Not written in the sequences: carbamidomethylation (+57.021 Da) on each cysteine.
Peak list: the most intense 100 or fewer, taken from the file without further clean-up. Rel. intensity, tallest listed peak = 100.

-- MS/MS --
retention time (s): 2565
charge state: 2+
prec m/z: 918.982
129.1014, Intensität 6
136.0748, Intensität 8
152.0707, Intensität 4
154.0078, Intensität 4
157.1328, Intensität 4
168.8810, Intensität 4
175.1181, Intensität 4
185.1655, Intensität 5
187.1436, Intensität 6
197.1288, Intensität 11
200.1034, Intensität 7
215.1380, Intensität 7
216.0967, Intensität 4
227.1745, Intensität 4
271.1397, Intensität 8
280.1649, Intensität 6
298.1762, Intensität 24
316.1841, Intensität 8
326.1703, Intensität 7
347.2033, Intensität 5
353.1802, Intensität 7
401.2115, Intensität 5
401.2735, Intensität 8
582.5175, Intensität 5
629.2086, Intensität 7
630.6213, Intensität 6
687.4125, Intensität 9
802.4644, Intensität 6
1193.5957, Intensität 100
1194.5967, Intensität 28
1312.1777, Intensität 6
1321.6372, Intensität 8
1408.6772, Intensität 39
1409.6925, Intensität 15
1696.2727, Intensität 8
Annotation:
- 136.0748: imm Y
- 175.1181: y1
- 187.1436: a2
- 197.1288: b2-H2O
- 215.1380: b2
- 216.0967: SQ internal
- 298.1762: b3-H2O
- 316.1841: b3
- 347.2033: y3
- 687.4125: y7
- 1193.5957: y11
- 1194.5967: y11 isotope
- 1321.6372: y12
- 1408.6772: y13
- 1409.6925: y13 isotope
Top candidate: ITTISQPMYDIGAVATR, probability 0.99
Modified residues: none
Theoretical neutral mass: 1835.9451 Da
Cleavages seen: 8 of 16
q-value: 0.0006
Protein: Transcriptional regulator, LacI family (HMP0721_0560, E6MEX7)
Residues: 287-303
Residues the ladder does not order: I1-T2, P7-D10, I11-V14, A15-T16

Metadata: Species listed for the study: Anaerostipes caccae and Pseudoramibacter alactolyticus. Sample conditions: material: cells; time: mid-exponential phase. The peptides come from proteins digested with trypsin. Instrument and fragmentation method: Q Exactive, HCD.